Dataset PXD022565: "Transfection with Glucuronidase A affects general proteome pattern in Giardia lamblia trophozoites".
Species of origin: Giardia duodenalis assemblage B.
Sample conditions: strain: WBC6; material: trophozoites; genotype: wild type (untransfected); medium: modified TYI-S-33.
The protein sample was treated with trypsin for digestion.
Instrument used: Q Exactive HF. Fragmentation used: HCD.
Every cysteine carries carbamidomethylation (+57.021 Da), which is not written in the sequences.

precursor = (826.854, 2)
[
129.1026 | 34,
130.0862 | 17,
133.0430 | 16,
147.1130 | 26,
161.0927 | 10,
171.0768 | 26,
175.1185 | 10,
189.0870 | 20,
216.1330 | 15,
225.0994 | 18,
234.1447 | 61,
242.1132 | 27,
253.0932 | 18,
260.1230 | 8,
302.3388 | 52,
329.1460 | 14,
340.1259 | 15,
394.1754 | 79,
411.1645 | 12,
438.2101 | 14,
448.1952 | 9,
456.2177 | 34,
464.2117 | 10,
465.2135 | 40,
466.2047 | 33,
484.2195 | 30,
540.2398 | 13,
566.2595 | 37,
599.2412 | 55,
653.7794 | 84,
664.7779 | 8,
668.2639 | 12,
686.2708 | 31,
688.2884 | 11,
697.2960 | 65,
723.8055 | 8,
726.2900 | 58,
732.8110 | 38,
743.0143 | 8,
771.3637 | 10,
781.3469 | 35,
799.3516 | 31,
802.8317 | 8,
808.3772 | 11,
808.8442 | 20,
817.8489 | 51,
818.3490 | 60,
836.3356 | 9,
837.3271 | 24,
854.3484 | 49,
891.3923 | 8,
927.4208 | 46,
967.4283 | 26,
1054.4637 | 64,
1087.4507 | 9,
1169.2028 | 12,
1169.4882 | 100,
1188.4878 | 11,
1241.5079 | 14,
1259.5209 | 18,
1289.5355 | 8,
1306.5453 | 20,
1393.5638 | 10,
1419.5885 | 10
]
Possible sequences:
1. STASHDSIQCTACSK (confidence 0.99)
Backbone bonds with an ion: 13 of 14 | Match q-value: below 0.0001
Matched peaks:
129.1026 y1-H2O
130.0862 y1-NH3
133.0430 Imm-C(cam)
147.1130 y1
161.0927 a2
171.0768 b2-H2O
189.0870 b2
216.1330 y2-H2O
225.0994 int(SH)
234.1447 y2
242.1132 b3-H2O
253.0932 int(HD)
260.1230 b3
329.1460 b4-H2O
340.1259 int(SHD)
394.1754 y3
411.1645 int(ASHD)
456.2177 a5
464.2117 b9(2+)
465.2135 y4
466.2047 b5-H2O
484.2195 b5
566.2595 y5
599.2412 b6
653.7794 y11(2+)
668.2639 b7-H2O
686.2708 b7
688.2884 y12-H2O(2+)
697.2960 y12(2+)
723.8055 y13-H2O(2+)
726.2900 y6
732.8110 y13(2+)
771.3637 a8
781.3469 b8-H2O
799.3516 b8
817.8489 parent-H2O(2+)
818.3490 parent-NH3(2+)
836.3356 y7-H2O
837.3271 y7-NH3
854.3484 y7
927.4208 b9
967.4283 y8
1054.4637 y9
1087.4507 b10
1169.4882 y10
1188.4878 b11
1241.5079 b12-H2O
1259.5209 b12
1289.5355 y11-NH3
1306.5453 y11
1393.5638 y12